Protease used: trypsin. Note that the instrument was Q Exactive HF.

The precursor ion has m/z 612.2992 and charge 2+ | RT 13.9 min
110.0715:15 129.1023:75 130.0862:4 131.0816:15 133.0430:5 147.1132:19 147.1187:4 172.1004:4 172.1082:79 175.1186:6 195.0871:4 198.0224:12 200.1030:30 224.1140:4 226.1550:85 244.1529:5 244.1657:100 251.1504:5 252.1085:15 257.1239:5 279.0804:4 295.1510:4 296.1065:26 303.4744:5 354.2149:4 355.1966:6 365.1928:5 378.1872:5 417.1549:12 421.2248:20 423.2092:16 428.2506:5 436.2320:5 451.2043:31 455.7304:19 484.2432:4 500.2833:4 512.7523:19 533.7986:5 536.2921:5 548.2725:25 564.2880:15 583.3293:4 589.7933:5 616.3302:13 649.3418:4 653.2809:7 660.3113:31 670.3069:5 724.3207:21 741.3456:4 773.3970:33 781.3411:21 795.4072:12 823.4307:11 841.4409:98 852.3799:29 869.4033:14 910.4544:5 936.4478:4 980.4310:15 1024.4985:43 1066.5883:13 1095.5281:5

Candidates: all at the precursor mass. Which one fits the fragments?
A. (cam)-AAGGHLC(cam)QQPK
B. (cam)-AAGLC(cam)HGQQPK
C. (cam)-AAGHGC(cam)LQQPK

Candidate A, (cam)-AAGGHLC(cam)QQPK. b and y ions with a match: 19 for A, 13 for B and 15 for C.

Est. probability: 85%
Labelled peaks:
mz,ion
110.0715,imm. H
129.1023,y1-H2O+
130.0862,y1-NH3+
133.0430,imm. C(cam)
147.1132,y1+
172.1082,a2+
195.0871,internal GH
200.1030,b2+
226.1550,y2-H2O+
244.1657,y2+
251.1504,internal HL
252.1085,internal GGH
257.1239,b3+
354.2149,y3-H2O+
355.1966,y3-NH3+
365.1928,internal GGHL
417.1549,internal C(cam)QQ
423.2092,a5+
451.2043,b5+
455.7304,y7++
484.2432,y8++
500.2833,y4+
512.7523,y9++
536.2921,a6+
548.2725,y10++
564.2880,b6+
660.3113,y5+
724.3207,b7+
773.3970,y6+
852.3799,b8+
910.4544,y7+
980.4310,b9+
1024.4985,y9+
1095.5281,y10+